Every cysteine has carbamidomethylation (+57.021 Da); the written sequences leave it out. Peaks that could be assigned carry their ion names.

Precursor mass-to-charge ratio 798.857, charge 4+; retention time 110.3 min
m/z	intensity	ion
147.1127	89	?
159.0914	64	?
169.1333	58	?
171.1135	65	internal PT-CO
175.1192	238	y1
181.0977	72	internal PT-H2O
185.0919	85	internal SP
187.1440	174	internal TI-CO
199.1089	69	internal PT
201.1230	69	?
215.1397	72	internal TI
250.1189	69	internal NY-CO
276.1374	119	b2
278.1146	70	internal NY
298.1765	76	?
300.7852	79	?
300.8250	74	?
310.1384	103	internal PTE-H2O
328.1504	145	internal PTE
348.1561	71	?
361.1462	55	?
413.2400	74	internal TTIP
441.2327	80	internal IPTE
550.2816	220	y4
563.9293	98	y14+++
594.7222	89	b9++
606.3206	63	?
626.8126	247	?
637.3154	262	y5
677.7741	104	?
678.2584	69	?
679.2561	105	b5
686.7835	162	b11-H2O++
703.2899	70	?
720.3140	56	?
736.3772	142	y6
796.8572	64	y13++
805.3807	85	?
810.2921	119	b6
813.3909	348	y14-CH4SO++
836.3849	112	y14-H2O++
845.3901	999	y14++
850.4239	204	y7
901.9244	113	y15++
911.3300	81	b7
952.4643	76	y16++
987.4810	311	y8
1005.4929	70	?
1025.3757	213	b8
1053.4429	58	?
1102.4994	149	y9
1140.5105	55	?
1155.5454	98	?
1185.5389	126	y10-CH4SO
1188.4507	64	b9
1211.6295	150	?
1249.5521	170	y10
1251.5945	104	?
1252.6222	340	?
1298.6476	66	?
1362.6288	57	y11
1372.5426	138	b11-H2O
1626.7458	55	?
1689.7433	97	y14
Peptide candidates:
* M(+15.99)KENCMTNYTTIPTEIM(+15.99)DHNVSPFMR	98%
Modified residues: oxidation on M1 and oxidation on M17
Monoisotopic mass: 3191.3854 Da
Share of listed intensity explained: 72%
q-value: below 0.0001
From protein: Sulfotransferase 1A1 (Sult1a1, P17988)
Protein positions: 228-253
Neutral mass: 3191.399 Da

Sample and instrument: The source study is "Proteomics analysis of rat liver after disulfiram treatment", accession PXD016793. Derived from Rattus norvegicus. Liver homogenized in sodium deoxycholate buffer, reduced/alkylated (TCEP, chloroacetamide), trypsin digested, SDB-RPS StageTip cleanup; nanoLC C18 120 min gradient, Q Exactive HF-X DDA top20 HCD positive mode; MaxQuant LFQ. Experimental condition: strain: Sprague-Dawley; material: liver; treatment: none (standard diet alone); dose: 0 mg/kg body weight; medium: standard diet; time: 12 weeks. Digested with trypsin. Method used for fragmentation: HCD.